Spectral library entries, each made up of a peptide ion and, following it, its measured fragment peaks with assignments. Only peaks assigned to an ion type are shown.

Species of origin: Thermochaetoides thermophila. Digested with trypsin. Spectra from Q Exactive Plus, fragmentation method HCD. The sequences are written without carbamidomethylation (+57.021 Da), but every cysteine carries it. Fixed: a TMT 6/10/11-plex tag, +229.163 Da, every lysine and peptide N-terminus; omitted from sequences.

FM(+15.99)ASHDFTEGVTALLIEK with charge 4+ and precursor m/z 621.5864
120.08 22 Imm-F
199.18 10 internal LL-28
227.17 5 internal LL
230.17 14 cleaved tag
376.27 62 y1
467.72 9 b6^2
487.31 8 y2-18
505.32 100 y2
541.25 11 b7^2
582.77 13 b8-18^2
591.77 15 b8^2
618.40 78 y3
647.29 7 b9-18^2
656.30 20 b9^2
675.80 13 b10-18^2
684.81 83 b10^2
731.48 34 y4
734.34 32 b11^2
775.45 12 y12^2
775.86 91 b12-18^2
784.86 22 b12^2
811.38 30 b13-18^2
820.38 22 b13^2
844.57 5 y5
934.43 4 b6
1081.49 5 b7
P(correct): 0.99

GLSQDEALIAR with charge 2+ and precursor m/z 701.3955
158.09 9 y1-17
175.12 73 y1
229.13 17 y2-17
230.17 46 cleaved tag
246.16 13 y2
259.20 6 a1
287.19 23 b1
342.21 11 y3-17
359.24 8 y3
372.28 21 a2
400.27 27 b2
487.31 23 b3
543.36 39 y5
587.37 6 a4
615.36 18 b4
672.40 98 y6
692.39 32 parent-18^2
730.39 95 b5
787.43 14 y7
831.44 7 a6
859.43 48 b6
902.48 7 a7
915.49 11 y8
930.47 100 b7
1002.52 46 y9
1015.56 14 a8
1043.55 100 b8
1115.60 18 y10
1156.64 32 b9
1227.67 20 b10
P(correct): 0.99

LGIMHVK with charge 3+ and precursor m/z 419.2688
104.05 15 Imm-M
110.07 100 Imm-H
209.14 8 internal HV-28
230.17 22 cleaved tag
237.13 5 internal HV
241.11 2 internal MH-28
269.11 4 internal MH
306.70 17 y3^2
315.26 4 a1
343.25 8 b1
359.25 2 y1-17
372.22 2 y4^2
372.28 2 a2
376.27 87 y1
391.23 6 b5^2
400.27 55 b2
457.28 2 y6^2
475.34 90 y2
485.36 34 a3
513.36 97 b3
612.40 22 y3
616.40 14 a4
644.40 82 b4
743.44 5 y4
753.47 3 a5
781.46 5 b5
P(correct): 0.99

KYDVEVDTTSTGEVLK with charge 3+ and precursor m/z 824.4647
230.17 26 cleaved tag
376.27 47 y1
433.26 63 b3^2
482.80 9 b4^2
489.36 59 y2
547.32 53 b5^2
587.42 6 b1
588.43 38 y3
596.85 28 b6^2
654.36 100 b7^2
695.88 18 b8-18^2
704.89 34 b8^2
717.47 16 y4
746.41 26 b9-18^2
755.41 21 b9^2
774.49 64 y5
789.92 25 b10-18^2
798.93 10 b10^2
818.46 15 parent-18^3
840.45 17 b11-18^2
849.45 4 b11^2
865.52 12 b3
868.96 9 b12-18^2
875.54 33 y6
877.96 8 b12^2
933.48 4 b13-18^2
942.48 25 b13^2
962.57 39 y7
992.02 6 b14^2
992.52 11 b14^2+i
1063.62 19 y8
1093.63 14 b5
1164.67 17 y9
1192.69 6 b6
1279.69 14 y10
1307.72 11 b7
P(correct): 0.99